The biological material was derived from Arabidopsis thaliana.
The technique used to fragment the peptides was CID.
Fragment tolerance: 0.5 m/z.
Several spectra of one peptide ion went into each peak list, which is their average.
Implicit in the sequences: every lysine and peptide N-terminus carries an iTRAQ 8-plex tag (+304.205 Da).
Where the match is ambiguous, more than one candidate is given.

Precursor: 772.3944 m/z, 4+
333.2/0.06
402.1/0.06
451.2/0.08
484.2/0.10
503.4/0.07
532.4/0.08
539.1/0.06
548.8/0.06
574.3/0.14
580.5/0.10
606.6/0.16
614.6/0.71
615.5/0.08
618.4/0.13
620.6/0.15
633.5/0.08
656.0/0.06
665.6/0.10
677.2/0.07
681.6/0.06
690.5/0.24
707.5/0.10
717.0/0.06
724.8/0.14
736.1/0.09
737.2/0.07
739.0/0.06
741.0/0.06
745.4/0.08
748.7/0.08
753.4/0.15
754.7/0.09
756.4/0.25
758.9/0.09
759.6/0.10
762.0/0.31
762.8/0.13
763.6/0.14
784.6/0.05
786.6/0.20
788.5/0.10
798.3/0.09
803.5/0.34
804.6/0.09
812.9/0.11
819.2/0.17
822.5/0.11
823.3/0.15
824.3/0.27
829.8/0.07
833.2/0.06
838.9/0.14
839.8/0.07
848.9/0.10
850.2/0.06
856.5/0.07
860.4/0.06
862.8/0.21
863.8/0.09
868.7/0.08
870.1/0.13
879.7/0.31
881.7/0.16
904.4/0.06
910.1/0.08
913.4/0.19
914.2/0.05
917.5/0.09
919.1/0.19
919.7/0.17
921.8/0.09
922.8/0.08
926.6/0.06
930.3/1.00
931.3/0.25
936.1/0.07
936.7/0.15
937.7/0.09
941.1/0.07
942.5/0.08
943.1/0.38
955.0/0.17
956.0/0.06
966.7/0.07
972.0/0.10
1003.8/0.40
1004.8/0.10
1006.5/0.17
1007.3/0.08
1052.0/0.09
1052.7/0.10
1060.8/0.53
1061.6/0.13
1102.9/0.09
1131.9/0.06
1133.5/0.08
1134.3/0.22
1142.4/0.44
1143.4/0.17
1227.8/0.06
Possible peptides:
#1 NLTGIYNFTN[Deamidated]PGVVSHNEILEMYR (75%)
#2 NLTGIYN[Deamidated]FTNPGVVSHNEILEMYR (15%)
The peaks do not settle the modification site.
Peak labels under the best match: 451.2 -> y(3)-H2O, 532.4 -> b(2), 614.6 -> b(8)²⁺ or y(16)-H2O³⁺, 633.5 -> b(3), 690.5 -> b(4), 745.4 -> y(12)²⁺, 762.0 -> y(19)³⁺, 803.5 -> b(5), 804.6 -> b(5)+i, 822.5 -> y(14)²⁺, 824.3 -> y(6), 848.9 -> b(13)²⁺, 879.7 -> y(15)²⁺, 930.3 -> y(16)²⁺, 966.7 -> b(6), 1003.8 -> y(17)²⁺, 1060.8 -> y(18)²⁺, 1142.4 -> y(19)²⁺